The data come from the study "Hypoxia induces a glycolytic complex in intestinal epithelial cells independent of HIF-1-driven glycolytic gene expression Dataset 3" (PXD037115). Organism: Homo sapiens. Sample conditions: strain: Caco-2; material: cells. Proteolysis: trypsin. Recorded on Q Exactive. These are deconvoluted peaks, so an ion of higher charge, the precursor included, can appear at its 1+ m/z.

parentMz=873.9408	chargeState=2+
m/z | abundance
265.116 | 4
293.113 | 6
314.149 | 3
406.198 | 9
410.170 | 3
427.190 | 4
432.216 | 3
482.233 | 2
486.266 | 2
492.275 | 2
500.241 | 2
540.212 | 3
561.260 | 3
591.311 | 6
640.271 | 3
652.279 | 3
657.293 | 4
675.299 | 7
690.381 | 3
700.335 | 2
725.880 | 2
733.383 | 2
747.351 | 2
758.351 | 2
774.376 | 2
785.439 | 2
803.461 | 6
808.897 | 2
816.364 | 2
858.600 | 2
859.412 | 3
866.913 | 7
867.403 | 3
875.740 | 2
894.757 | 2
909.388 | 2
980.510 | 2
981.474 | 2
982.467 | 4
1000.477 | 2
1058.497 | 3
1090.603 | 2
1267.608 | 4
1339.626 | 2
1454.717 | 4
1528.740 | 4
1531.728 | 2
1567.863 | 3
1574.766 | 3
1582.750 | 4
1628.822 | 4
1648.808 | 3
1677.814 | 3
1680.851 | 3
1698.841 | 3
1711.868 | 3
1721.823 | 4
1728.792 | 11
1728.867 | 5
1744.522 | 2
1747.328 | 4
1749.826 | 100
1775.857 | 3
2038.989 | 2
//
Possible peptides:
- PGSANETSSILVESVTR 75%
Matched peaks: 591.31 -> y5, 803.46 -> y7, 427.19 -> b5, 1267.61 -> b13-H2O, 657.29 -> b7, 1454.72 -> b15-NH3, 410.17 -> b5-NH3, 690.38 -> y6, 1090.60 -> y10, 785.44 -> y7-H2O